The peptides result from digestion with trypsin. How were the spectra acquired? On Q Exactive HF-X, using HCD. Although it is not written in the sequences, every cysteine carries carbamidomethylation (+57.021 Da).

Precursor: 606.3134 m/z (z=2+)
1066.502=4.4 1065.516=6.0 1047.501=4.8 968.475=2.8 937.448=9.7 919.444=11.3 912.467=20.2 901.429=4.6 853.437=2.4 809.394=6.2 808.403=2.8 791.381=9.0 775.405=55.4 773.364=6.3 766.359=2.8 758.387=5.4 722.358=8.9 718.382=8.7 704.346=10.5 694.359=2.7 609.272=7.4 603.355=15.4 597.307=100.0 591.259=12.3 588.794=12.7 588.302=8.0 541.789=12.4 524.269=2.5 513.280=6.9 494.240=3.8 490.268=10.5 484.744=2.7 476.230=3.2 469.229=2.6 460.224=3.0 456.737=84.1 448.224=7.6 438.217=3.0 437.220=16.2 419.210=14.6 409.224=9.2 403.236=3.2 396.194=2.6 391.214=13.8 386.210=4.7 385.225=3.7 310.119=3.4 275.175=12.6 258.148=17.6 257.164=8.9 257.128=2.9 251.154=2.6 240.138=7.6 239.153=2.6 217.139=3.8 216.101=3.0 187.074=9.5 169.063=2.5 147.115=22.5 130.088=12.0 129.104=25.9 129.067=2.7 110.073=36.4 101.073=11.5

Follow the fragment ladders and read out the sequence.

A precursor at m/z 606.3134 with charge 2+ means a neutral mass of 1210.612 Da.

y ions in order from the C-terminus, measured from water plus a proton (19.018):
y1 147.115: +128.097 = K
y2 275.175: +128.060 = Q
y3 403.236: +128.061 = Q
y4 490.268: +87.032 = S
y5 603.355: +113.087 = L/I
y6 718.382: +115.027 = D
y7 775.405: +57.023 = G
y8 912.467: +137.062 = H
Final y -> MH+: 299.15 = possibly L/I + W

Beginning at a proton (1.007), read the b ions from the N-terminus:
b? 187.074: +186.067 = possibly W, or A + D, or E + G
b? 437.220: +250.146 = possibly H + L/I
b? 494.240: +57.020 = G
b? 609.272: +115.032 = D
b? 722.358: +113.086 = L/I
b? 809.394: +87.036 = S
b? 937.448: +128.054 = Q
b? 1065.516: +128.068 = Q
Step from the last b ion to MH+ less water: 128.09 = K

Joining the ladders at b 187.074 and y 912.467: 113.09 = L/I

Sequence with mass gaps: [186.067 Da]LHGDLSQQK. L stands for leucine or isoleucine, which have the same mass.

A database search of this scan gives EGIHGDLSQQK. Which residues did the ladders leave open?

Gap 186.067 -> EG (186.064)
Total: 1210.594 Da calculated, 1210.612 Da from the precursor.

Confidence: 99%
Annotated peaks:
| m/z | ion |
|---|---|
| 101.073 | imm. Q |
| 110.073 | imm. H |
| 129.104 | y1-18 |
| 130.088 | y1-17 |
| 147.115 | y1 |
| 169.063 | b2-18 |
| 187.074 | b2 |
| 216.101 | int. SQ |
| 251.154 | int. IH |
| 257.128 | int. QQ |
| 257.164 | y2-18 |
| 258.148 | y2-17 |
| 275.175 | y2 |
| 310.119 | int. HGD |
| 385.225 | y3-18 |
| 386.210 | y3-17 |
| 396.194 | b8-18^2+ |
| 403.236 | y3 |
| 409.224 | a4 |
| 419.210 | b4-18 |
| 437.220 | b4 |
| 448.224 | y8-17^2+ |
| 456.737 | y8^2+ |
| 460.224 | b9-18^2+ |
| 469.229 | b9^2+ |
| 476.230 | b5-18 |
| 490.268 | y4 |
| 494.240 | b5 |
| 513.280 | y9^2+ |
| 541.789 | y10^2+ |
| 591.259 | b6-18 |
| 597.307 | precursor-18^2+ |
| 603.355 | y5 |
| 609.272 | b6 |
| 694.359 | a7 |
| 704.346 | b7-18 |
| 718.382 | y6 |
| 722.358 | b7 |
| 775.405 | y7 |
| 791.381 | b8-18 |
| 809.394 | b8 |
| 912.467 | y8 |
| 919.444 | b9-18 |
| 937.448 | b9 |
| 1047.501 | b10-18 |
| 1065.516 | b10 |